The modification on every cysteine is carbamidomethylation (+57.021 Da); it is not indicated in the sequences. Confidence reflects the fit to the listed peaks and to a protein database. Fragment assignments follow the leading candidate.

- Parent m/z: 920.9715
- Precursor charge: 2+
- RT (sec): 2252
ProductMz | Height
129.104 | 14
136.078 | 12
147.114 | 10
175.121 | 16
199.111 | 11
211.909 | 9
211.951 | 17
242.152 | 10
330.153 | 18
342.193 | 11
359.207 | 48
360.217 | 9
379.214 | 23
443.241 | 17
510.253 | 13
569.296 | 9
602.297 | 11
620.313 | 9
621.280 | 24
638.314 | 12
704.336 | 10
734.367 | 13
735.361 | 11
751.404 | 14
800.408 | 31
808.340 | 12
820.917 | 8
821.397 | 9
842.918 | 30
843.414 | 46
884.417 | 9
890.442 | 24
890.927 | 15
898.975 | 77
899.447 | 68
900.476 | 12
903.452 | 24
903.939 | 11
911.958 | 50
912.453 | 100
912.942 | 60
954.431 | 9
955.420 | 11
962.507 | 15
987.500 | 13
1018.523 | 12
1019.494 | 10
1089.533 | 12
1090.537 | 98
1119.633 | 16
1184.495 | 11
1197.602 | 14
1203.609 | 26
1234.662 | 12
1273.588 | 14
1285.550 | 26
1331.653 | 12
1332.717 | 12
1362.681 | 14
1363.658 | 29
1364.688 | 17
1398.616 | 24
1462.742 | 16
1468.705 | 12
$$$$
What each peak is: 175.121 [y1], 359.207 [y3], 602.297 [y5], 1090.537 [y9], 1203.609 [y10], 1331.653 [y11], 1468.705 [y12], 242.152 [b2], 510.253 [b4], 638.314 [b5], 751.404 [b6], 620.313 [b10(2+)], 621.280 [b5-17], 734.367 [b6-17], 911.958 [parent-18(2+)], 912.453 [parent-17(2+)], 379.214 [internal HQL], 136.078 [immonium Y]
Peptide candidates:
  QLMHQLPIYDQDPSR (99%)
Modified residues: none
Calculated monoisotopic mass: 1839.8938 Da
Precursor error: +18.8 ppm
Share of listed intensity explained: 37%
Order taken from the database: Q1-L2, P7-D10, Q11-D12, P13-S14

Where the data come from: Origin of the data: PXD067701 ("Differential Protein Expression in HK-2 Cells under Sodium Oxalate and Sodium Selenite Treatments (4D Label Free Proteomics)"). The sample material stems from Homo sapiens. Experimental condition: strain: HK-2; material: cells; treatment: sodium oxalate. Enzymatic digestion was performed using trypsin. Fragment spectra were generated by HCD and measured on Q Exactive.